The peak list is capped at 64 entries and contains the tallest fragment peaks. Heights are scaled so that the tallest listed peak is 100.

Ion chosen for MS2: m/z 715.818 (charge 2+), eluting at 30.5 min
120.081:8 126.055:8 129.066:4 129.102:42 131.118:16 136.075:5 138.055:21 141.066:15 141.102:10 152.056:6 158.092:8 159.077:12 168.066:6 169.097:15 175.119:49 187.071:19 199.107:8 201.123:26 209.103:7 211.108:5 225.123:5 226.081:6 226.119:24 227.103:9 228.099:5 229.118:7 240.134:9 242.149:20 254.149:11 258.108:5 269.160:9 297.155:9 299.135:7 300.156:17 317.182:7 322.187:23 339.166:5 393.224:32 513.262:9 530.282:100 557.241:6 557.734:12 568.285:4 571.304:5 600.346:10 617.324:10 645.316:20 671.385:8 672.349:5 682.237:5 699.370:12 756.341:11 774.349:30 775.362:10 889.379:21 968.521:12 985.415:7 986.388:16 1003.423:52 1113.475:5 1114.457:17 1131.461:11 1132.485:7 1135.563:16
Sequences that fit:
1. ADLQNDEDHAFR (0.99)
Share of listed intensity explained: 58%; Backbone bonds with an ion: 10 of 11; Neutral mass: 1429.621 Da; Cleavage: one end was not made by the enzyme; Order taken from the database: A1-D2
Peak labels:
| m/z | ion |
|---|---|
| 120.081 | imm. F |
| 158.092 | y1-NH3 |
| 159.077 | a2 |
| 175.119 | y1 |
| 187.071 | b2 |
| 201.123 | internal DL-CO |
| 209.103 | internal HA |
| 229.118 | internal DL |
| 242.149 | internal LQ |
| 300.156 | b3 |
| 322.187 | y2 |
| 393.224 | y3 |
| 513.262 | y4-NH3 |
| 530.282 | y4 |
| 557.241 | y9-H2O++ |
| 557.734 | y9-NH3++ |
| 645.316 | y5 |
| 756.341 | y6-H2O |
| 774.349 | y6 |
| 889.379 | y7 |
| 985.415 | y8-H2O |
| 986.388 | y8-NH3 |
| 1003.423 | y8 |
| 1113.475 | y9-H2O |
| 1114.457 | y9-NH3 |

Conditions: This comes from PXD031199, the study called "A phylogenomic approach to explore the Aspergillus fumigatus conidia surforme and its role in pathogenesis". Cleavage enzyme: trypsin. The measurements were made on Q Exactive HF.